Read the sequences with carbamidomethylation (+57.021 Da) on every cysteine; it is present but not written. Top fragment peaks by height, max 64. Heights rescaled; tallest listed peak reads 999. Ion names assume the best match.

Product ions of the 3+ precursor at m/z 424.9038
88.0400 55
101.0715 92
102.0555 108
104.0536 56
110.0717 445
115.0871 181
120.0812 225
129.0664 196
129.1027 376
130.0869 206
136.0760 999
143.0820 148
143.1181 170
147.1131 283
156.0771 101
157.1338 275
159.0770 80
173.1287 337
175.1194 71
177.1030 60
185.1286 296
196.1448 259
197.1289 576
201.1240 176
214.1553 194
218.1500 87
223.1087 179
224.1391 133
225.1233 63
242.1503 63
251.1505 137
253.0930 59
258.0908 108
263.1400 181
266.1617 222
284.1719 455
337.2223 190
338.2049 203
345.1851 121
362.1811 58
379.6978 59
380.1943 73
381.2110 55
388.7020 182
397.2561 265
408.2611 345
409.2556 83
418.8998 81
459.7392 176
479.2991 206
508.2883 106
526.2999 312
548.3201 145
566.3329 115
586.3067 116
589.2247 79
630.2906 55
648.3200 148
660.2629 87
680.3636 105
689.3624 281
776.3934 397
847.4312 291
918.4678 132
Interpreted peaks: 101.0715: a(1)+, 102.0555: Imm-E, 110.0717: Imm-H, 115.0871: internal AA-CO, 129.1027: y(1)-H2O+, 130.0869: y(1)-NH3+, 136.0760: Imm-Y, 143.0820: internal AA, 147.1131: y(1)+, 157.1338: internal LA-CO, 159.0770: internal AS, 185.1286: internal LA, 214.1553: a(2)+, 224.1391: b(2)-H2O+, 225.1233: b(2)-NH3+, 242.1503: b(2)+, 251.1505: internal LH, 266.1617: y(2)-H2O+, 284.1719: y(2)+, 337.2223: b(3)-H2O+, 338.2049: b(3)-NH3+, 345.1851: y(5)++, 362.1811: internal ELH-H2O, 379.6978: y(6)-H2O++, 380.1943: internal ELH, 388.7020: y(6)++, 397.2561: y(3)+, 408.2611: b(4)-H2O+, 418.8998: precursor-H2O+++, 459.7392: y(8)++, 479.2991: b(5)-H2O+, 508.2883: y(4)-H2O+, 526.2999: y(4)+, 566.3329: b(6)-H2O+, 689.3624: y(5)+, 776.3934: y(6)+, 847.4312: y(7)+, 918.4678: y(8)+
Potential peptides:
1. QILAASYELHK (secure)
Mods: none; Elemental formula: C58H93N15O17; Calculated mass: 1271.6874 Da; Explained intensity: 69%; Bond coverage: 9 of 10; Taxon: Homo sapiens

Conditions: Species sampled: Homo sapiens. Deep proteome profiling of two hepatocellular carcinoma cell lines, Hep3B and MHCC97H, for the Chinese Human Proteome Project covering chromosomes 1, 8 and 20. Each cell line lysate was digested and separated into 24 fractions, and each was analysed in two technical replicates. Sample conditions: run type: fraction series; strain: Hep3B; material: cells; health: hepatocellular carcinoma; method: Q Exactive, data-dependent LC-MS/MS; fraction: fraction 5. Fragmentation | HCD.